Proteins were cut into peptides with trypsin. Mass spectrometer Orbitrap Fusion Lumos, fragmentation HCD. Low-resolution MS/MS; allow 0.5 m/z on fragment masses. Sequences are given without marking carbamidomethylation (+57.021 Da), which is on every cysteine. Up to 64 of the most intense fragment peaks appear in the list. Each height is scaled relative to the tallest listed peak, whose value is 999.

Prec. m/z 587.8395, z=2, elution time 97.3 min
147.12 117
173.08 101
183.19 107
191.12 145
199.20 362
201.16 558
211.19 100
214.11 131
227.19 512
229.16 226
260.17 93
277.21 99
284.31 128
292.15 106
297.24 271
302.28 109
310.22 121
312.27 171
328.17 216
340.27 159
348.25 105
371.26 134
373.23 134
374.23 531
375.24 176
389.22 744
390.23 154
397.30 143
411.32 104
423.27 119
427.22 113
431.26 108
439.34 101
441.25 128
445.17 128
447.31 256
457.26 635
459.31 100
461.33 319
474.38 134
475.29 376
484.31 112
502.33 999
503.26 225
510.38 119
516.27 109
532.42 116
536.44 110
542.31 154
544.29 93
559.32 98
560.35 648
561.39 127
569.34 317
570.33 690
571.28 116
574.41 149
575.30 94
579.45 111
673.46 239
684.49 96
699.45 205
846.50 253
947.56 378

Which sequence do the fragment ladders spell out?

Precursor m/z = 587.8395, charge = 2+, neutral mass = 1173.664 Da.

Take water plus a proton (19.018) as the start and read the y series from the C-terminus:
y2 191.12: +172.10 = a gap that may be A + T, or D + G (this step gives no order)
y3 292.15: +101.03 = T
y4 389.22: +97.07 = P
y5 502.33: +113.11 = L/I
Delta (MH+ - last y): 672.34 = a gap of unknown composition

The b series goes from the N-terminus, and its starting value is a proton (1.007):
b2 227.19: +226.18 = a gap that may be E + P, or L/I + L/I (this step gives no order)
b3 340.27: +113.08 = L/I
b5 574.41: +234.14 = a gap that may be A + Y, or F + S, or H + P, or M(+15.99) + S (this step gives no order)
b6 673.46: +99.05 = V

Combined: <226.18>L<234.14>VLPT<172.10>. These steps give only the mass of each gap. I and L are not distinguished.

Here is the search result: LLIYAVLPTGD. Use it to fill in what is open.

The gap of 226.18 is LL, calculated 226.168.
The gap of 234.14 is YA, calculated 234.100.
The gap of 172.10 is GD, calculated 172.048.
The peptide's calculated mass is 1173.665 Da.

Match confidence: high, 99%
Assignments: y2 = 191.12; y3 = 292.15; y4 = 389.22; y5 = 502.33; b2 = 227.19; b3 = 340.27; b5 = 574.41; b6 = 673.46; y2-H2O = 173.08; a2 = 199.20; a3 = 312.27; y4 isotope = 390.23